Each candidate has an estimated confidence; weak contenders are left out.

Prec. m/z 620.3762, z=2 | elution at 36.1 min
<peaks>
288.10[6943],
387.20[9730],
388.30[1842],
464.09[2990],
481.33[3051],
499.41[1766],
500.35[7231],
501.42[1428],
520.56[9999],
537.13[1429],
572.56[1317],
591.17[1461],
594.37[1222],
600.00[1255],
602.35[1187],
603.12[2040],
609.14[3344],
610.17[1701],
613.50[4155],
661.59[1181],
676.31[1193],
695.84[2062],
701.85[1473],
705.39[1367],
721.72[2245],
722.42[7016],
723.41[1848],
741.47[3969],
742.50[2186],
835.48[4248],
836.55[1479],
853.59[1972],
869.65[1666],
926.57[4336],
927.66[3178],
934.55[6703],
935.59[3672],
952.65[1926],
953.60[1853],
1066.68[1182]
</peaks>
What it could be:
1) EALGQQILVLR | firm
Modifications: none; Molecular formula: C55H98N16O16; Calculated monoisotopic mass: 1238.7347 Da; Mass error: +2.6 ppm; Share of listed intensity explained: 76%; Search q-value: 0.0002; Measured neutral mass: 1238.738 Da
Peak annotations:
288.10 y2
387.20 y3
388.30 y3 13C
464.09 y8++
481.33 b5-H2O
499.41 b5
500.35 y4
501.42 y4 13C
520.56 y9++
613.50 y5
722.42 b7-H2O
741.47 y6
742.50 y6 13C
835.48 b8-H2O
836.55 b8-H2O 13C
853.59 b8
869.65 y7
926.57 y8
927.66 y8 13C
934.55 b9-H2O
935.59 b9-H2O 13C
952.65 b9

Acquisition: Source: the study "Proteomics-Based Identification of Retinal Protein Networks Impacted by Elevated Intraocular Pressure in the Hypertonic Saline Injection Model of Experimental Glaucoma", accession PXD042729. Organism(s): Rattus norvegicus. Sample details: strain: Brown Norway; material: retina; health: ocular hypertension; treatment: hypertonic saline episcleral vein injection; time: 3 weeks after ocular hypertension. Peptides were generated by digestion with trypsin. Acquired on LTQ Orbitrap Velos. Fragments were measured at unit resolution, so match them within 0.5 m/z.